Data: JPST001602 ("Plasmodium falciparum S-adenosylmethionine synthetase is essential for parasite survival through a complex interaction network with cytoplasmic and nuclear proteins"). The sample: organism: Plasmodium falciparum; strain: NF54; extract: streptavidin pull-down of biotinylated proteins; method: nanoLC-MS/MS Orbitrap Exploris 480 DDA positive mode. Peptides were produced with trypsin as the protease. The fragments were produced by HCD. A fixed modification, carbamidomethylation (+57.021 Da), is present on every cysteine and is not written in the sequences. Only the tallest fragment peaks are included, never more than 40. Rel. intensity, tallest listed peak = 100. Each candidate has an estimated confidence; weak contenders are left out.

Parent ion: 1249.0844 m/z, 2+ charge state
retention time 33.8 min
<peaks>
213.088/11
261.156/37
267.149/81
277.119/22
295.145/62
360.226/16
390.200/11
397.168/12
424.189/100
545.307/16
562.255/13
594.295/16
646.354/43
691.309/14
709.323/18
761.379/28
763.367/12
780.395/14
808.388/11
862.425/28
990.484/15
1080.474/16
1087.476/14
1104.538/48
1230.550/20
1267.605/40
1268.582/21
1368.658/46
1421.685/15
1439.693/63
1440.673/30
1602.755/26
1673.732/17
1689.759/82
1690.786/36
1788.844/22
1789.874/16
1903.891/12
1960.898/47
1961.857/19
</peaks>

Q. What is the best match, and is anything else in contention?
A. FFEIGDVSYATYNQTDTNAVNK (confidence 99%)

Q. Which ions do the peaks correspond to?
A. 261.156 is y2, 267.149 is a2, 277.119 is int(FE), 295.145 is b2, 360.226 is y3, 424.189 is b3, 545.307 is y5, 594.295 is b5, 646.354 is y6, 691.309 is b6-H2O, 709.323 is b6, 761.379 is y7, 780.395 is a7, 808.388 is b7, 862.425 is y8, 990.484 is y9, 1104.538 is y10, 1230.550 is b11, 1267.605 is y11, 1368.658 is y12, 1421.685 is y13-H2O, 1439.693 is y13, 1602.755 is y14, 1689.759 is y15, 1788.844 is y16, 1903.891 is y17, 1960.898 is y18

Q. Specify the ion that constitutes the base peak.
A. mz=424.189; ion=b3; description=the first 3 residues (FFE), charge 1+